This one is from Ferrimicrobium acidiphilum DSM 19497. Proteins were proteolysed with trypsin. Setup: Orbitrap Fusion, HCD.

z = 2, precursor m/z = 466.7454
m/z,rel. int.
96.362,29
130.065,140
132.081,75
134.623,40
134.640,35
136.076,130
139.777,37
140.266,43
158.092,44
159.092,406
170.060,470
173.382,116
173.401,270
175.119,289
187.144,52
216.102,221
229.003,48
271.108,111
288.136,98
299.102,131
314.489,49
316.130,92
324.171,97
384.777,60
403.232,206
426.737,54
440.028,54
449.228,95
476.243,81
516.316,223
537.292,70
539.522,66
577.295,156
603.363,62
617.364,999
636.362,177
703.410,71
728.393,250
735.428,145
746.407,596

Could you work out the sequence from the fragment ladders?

The precursor m/z of 466.7454 at charge 2+ translates to a neutral mass of 931.476 Da.

The y-ion series, read from the C-terminus, with a start of 19.018 (water plus a proton):
y1 175.119: +156.101 = R
y3 403.232: +228.113 = a mass that would fit D + L/I, or E + V, or M + P
y4 516.316: +113.084 = L/I
y5 617.364: +101.048 = T
y6 746.407: +129.043 = E
Remainder from the last y ion to MH+: 186.08 = W

These singly charged ions give only part of the sequence: WETL{228.113}R. L = Leu or Ile.

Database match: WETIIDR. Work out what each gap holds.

ID weighs 228.111, for the gap of 228.113.
The whole peptide comes to 931.476 Da, against 931.476 measured.

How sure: almost certain, 99%
Fragment ions: 158.09 y1-NH3, 159.09 imm. W, 175.12 y1, 288.14 a2, 316.13 b2, 403.23 y3, 516.32 y4, 617.36 y5, 728.39 y6-H2O, 746.41 y6